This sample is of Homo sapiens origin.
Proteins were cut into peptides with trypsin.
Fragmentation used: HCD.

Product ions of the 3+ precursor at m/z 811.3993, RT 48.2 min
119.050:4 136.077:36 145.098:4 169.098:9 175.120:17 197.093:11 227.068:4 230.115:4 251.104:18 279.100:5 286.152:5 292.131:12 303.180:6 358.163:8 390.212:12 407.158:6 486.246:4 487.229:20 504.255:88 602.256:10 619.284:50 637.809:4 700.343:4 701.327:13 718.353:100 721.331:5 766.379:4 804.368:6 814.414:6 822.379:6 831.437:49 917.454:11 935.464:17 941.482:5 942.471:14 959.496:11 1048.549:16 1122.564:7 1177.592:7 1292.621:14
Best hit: [Acetyl]-TATQTGHTLLEDYQIVDNSQR (fairly confident, 90%)
Mods: acetylation on the N-terminus
Calculated monoisotopic mass: 2431.1615 Da
Protein: Spartin (SPART, Q8N0X7)
Order taken from the database: T1-D12
Interpreted peaks: [(718.353, "y_6"), (504.255, "y_4"), (619.284, "y_5"), (831.437, "y_7"), (136.077, "Imm-Y"), (487.229, "y_4-NH3"), (251.104, "int DY-CO"), (935.464, "b_9-H2O"), (175.120, "y_1"), (1048.549, "b_10-H2O"), (942.471, "y_8-NH3"), (1292.621, "b_12-H2O"), (701.327, "y_6-NH3"), (390.212, "y_3"), (292.131, "int YQ"), (197.093, "b_2-H2O"), (959.496, "y_8"), (602.256, "y_5-NH3"), (358.163, "int LED"), (1177.592, "b_11-H2O"), (1122.564, "y_9"), (822.379, "b_8-H2O"), (814.414, "y_7-NH3"), (303.180, "y_2"), (407.158, "int DYQ"), (721.331, "b_7-H2O"), (279.100, "int DY"), (941.482, "y_8-H2O"), (286.152, "y_2-NH3"), (230.115, "int TQ"), (700.343, "y_6-H2O"), (486.246, "y_4-H2O")]